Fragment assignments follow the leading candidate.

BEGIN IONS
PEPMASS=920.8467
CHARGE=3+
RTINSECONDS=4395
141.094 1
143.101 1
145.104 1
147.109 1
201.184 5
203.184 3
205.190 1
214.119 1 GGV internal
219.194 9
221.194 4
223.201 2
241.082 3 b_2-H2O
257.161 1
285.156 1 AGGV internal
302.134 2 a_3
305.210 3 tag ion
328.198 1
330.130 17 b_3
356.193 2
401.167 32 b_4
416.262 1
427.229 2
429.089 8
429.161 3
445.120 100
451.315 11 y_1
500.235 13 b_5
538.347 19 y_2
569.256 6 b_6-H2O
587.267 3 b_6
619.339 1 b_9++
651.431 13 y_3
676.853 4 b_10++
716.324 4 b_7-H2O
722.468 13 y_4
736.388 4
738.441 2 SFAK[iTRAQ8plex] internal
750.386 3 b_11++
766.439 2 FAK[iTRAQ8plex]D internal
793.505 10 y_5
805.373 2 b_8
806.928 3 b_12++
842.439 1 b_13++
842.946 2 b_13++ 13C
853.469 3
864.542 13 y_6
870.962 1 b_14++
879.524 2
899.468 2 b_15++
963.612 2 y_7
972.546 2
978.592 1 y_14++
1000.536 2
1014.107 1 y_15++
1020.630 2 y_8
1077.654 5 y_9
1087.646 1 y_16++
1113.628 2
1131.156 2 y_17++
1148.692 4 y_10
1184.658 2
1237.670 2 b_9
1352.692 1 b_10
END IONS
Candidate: [Acetyl]-TDAAVSFAK[iTRAQ8plex]DFLAGGVAAAISK[iTRAQ8plex], firm
Modified residues: acetylation on the N-terminus, an iTRAQ 8-plex tag on K9 and an iTRAQ 8-plex tag on K22
Calculated monoisotopic mass: 2759.5319 Da
Precursor mass error: -4.9 ppm
Share of listed intensity explained: 56%
Bonds covered: 19 of 21
Observed mass: 2759.518 Da

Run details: The biological material was derived from Rattus rattus. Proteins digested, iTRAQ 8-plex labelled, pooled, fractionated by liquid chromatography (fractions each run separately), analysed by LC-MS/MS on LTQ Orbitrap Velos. Sample conditions: material: INS-1E insulinoma cells; strain: INS-1E. The sample was digested using trypsin. Fragment spectra were generated by HCD and measured on LTQ Orbitrap Velos.